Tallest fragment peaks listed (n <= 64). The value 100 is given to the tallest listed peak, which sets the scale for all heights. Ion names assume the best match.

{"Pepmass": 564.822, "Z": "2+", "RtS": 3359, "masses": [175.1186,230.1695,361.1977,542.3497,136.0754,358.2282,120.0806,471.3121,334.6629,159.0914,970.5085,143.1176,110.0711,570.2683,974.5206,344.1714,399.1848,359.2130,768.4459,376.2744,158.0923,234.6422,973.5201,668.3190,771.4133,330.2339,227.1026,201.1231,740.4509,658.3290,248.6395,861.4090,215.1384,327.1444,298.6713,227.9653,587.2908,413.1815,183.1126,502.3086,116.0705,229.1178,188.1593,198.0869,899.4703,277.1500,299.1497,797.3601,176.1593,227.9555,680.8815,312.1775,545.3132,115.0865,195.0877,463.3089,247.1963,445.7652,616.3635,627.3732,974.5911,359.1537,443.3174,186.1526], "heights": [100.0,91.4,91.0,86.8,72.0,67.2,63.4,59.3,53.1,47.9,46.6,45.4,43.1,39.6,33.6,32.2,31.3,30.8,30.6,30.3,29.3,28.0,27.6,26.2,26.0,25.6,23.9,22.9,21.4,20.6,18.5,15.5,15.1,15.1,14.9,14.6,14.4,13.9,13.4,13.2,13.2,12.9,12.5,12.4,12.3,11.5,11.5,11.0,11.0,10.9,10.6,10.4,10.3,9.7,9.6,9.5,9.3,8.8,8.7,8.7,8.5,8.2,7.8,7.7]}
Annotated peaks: y1-NH3 = 158.09, W immonium = 159.09, y1 = 175.12, whole tag = 230.17, a1 = 330.23, y2-NH3 = 344.17, b1 = 358.23, y2 = 361.20, int(PEW) = 413.18, a2 = 443.32, b2 = 471.31, b3 = 542.35, y4-NH3 = 570.27, y4 = 587.29, y5 = 658.33, a5 = 740.45, b5 = 768.45, y6 = 771.41
Sequence: [TMT6plex]-QLAPEWR
Conf.: 0.99
Mods: a TMT 6/10/11-plex tag on the N-terminus
Molecular formula: C49[13C]4H82N13[15N]O13
Theoretical neutral mass: 1127.6290 Da
Share of listed intensity explained: 46%
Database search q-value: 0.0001
Protein: Dolichyl-phosphate beta-glucosyltransferase (wol, Q9VLQ1)
Position in protein: 183-189
Organism: Drosophila melanogaster
Observed mass: 1127.629 Da
Residues the ladder does not order: P4-E5

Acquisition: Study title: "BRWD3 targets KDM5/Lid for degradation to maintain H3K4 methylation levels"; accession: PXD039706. Species sampled: Drosophila melanogaster. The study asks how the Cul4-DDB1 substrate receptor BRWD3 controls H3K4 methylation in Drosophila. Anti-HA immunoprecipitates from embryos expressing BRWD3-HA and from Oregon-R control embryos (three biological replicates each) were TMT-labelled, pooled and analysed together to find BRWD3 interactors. Sample conditions: material: embryos; time: 18-24 h after egg laying; extract: anti-HA immunoprecipitation; mixed conditions: BRWD3-HA IP and Oregon-R control IP, 3 replicates each. The digestion used trypsin. Tandem mass spectra were obtained on Orbitrap Fusion by means of HCD fragmentation.